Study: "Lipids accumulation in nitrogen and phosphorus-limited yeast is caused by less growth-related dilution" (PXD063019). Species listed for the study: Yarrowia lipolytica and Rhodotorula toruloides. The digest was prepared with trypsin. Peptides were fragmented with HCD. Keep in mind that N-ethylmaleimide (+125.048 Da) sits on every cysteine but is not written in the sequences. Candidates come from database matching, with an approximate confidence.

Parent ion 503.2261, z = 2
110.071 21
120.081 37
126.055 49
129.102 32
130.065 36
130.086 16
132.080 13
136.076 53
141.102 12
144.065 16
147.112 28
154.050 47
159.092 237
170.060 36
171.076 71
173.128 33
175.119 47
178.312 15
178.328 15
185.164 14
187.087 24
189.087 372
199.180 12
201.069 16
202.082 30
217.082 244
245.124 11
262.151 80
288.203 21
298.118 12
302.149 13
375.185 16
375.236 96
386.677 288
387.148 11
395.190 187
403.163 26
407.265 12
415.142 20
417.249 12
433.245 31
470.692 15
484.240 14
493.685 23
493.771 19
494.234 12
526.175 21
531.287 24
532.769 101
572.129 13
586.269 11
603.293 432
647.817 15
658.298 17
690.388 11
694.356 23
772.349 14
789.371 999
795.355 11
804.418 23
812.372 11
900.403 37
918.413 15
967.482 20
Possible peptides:
  SEWCISR (very high)
Mods: only the fixed ones; Elemental formula: C43H64N12O14S; Calculated monoisotopic mass: 1004.4386 Da; Backbone bonds with an ion: 6 of 6; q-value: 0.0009; Observed mass: 1004.438 Da; Stretches of unproven order: none
Fragment assignments:
ion	m/z
y5	789.371
y4	603.293
a2	189.087
y5-NH3 2+	386.677
b2	217.082
Imm-W	159.092
y5 2+	395.190
y3	375.236
y2	262.151
y1	175.119
y6-H2O	900.403
b3	403.163
WC internal	415.142
y6	918.413
y5-NH3	772.349
y4 2+	302.149
y2-NH3	245.124
WC-CO internal	387.148
y4-NH3	586.269